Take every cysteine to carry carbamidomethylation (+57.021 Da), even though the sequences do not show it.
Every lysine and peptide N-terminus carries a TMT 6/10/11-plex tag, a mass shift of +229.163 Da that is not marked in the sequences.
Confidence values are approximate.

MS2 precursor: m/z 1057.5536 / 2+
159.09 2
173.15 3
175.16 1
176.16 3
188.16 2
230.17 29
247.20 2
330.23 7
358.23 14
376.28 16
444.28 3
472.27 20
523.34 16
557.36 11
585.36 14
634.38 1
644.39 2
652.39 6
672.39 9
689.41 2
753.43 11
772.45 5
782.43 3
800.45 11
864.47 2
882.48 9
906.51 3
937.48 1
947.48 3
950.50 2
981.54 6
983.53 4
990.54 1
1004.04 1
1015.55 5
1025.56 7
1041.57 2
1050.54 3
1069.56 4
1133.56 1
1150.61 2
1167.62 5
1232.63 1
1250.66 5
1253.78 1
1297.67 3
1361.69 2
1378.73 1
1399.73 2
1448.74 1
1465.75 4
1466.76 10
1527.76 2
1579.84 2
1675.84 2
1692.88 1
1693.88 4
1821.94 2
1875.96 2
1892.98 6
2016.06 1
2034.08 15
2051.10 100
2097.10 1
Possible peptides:
1) QNISQM(+15.99)WVETEFK	99%
Formula: C89[13C]8H150N20[15N]2O28S
Theoretical neutral mass: 2113.0920 Da
Precursor mass error: +0.3 ppm
Intensity explained: 56%
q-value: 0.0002
Measured neutral mass: 2113.093 Da
Fragment annotation:
mz,ion
159.09,imm(W)
230.17,cleaved tag
330.23,a1
358.23,b1
376.28,y1
444.28,a2
472.27,b2
523.34,y2
557.36,a3
585.36,b3
634.38,y3-H2O
644.39,a4
652.39,y3
672.39,b4
753.43,y4
772.45,a5
782.43,b5-H2O
800.45,b5
864.47,y5-H2O
882.48,y5
947.48,b6
981.54,y6
1025.56,precursor-CH4SO++
1069.56,b7-CH4SO
1133.56,b7
1150.61,y7-NH3
1167.62,y7
1232.63,b8
1250.66,y8-CH4SO
1297.67,b9-CH4SO
1378.73,y9-CH4SO
1465.75,y10-CH4SO
1527.76,b11-CH4SO
1692.88,y12-CH4SO

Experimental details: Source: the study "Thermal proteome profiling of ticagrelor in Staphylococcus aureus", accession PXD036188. The analysed material came from Staphylococcus aureus. Proteins were subjected to digestion with trypsin. Note that the instrument was Q Exactive.